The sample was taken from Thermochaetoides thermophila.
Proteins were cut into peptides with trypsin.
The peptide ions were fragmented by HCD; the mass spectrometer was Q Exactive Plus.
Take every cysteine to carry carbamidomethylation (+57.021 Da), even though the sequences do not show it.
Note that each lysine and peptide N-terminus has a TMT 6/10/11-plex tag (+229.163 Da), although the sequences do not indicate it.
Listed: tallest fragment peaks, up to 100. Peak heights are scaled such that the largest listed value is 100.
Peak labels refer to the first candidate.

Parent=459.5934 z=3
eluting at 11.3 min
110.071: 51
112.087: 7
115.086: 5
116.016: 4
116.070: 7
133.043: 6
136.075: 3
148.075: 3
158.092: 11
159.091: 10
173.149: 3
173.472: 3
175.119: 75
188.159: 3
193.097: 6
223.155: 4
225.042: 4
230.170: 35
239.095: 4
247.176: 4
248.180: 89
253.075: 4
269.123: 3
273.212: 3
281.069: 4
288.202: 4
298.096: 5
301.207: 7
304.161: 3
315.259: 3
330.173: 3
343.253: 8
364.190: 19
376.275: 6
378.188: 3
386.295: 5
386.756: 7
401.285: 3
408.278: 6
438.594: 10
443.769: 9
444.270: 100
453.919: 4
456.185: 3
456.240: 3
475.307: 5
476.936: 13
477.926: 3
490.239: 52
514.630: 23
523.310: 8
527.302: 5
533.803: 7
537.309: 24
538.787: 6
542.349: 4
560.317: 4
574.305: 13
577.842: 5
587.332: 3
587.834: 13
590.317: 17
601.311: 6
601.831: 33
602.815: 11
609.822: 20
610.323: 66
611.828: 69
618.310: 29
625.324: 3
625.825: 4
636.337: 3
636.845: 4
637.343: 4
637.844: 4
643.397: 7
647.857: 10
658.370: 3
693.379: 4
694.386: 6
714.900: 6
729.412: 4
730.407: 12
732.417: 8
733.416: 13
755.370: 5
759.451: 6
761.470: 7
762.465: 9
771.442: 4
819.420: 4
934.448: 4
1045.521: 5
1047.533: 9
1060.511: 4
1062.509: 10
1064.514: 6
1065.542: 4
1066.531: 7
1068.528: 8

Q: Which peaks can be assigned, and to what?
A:
y1 +R: 175.119
y2 +E: 304.161
y3 +W: 490.239
y6^2 +NKD: 538.787
b1 +A: 301.207
b3^2 +NK: 386.756
b4^2 +D: 444.270
b5^2 +W: 537.309
b6^2 +E: 601.831
y1-17: 158.092
a1: 273.212
precursor-17^3: 453.919
int NKD: 587.332
R-17 immonium: 112.087
W immonium: 159.091
cleaved tag: 230.170

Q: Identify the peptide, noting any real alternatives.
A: ANKDWER
Confidence in the match: 0.95

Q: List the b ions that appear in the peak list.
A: b1, b3, b4, b5 and b6.

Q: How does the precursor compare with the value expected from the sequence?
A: Using the theoretical m/z of 459.5944, one obtains an error of -2.2 ppm.

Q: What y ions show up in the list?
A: y1, y2, y3 and y6.